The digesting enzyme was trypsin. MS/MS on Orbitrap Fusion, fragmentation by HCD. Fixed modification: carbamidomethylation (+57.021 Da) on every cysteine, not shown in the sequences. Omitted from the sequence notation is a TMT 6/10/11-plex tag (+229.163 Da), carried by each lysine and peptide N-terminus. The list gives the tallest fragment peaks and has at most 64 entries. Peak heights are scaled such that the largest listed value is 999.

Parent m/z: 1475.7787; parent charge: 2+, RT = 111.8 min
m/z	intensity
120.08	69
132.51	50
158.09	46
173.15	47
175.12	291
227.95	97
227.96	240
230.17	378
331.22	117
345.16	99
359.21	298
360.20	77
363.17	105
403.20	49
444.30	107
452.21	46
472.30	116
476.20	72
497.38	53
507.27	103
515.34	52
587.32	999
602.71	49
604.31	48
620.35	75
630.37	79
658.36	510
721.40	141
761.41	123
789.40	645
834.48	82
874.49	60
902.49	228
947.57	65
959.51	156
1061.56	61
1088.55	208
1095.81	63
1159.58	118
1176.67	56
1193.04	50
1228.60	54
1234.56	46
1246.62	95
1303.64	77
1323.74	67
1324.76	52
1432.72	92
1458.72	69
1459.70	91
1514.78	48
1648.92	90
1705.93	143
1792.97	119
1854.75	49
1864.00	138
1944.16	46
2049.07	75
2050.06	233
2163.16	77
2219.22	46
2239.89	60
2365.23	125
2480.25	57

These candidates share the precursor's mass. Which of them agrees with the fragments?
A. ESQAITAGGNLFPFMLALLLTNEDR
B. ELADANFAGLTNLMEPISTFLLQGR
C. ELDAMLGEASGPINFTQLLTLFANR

C; ELDAMLGEASGPINFTQLLTLFANR. Ion matches (b and y): 3 for A, 8 for B and 21 for C.

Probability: 0.99
Fragment matches:
b3: 587.32
b5: 789.40
b4: 658.36
whole tag: 230.17
b1: 359.21
y1: 175.12
b6: 902.49
b8: 1088.55
b7: 959.51
y6: 721.40
a5: 761.41
b9: 1159.58
a1: 331.22
b2: 472.30
a2: 444.30
internal NFT: 363.17
y4: 507.27
internal NFT-H2O: 345.16
b10: 1246.62
y7: 834.48
a4: 630.37
y3: 360.20
b11: 1303.64
y5: 620.35
y19: 2049.07
imm(F): 120.08
y11: 1323.74
y8: 947.57
a6: 874.49
y10: 1176.67
b10-H2O: 1228.60
y1-NH3: 158.09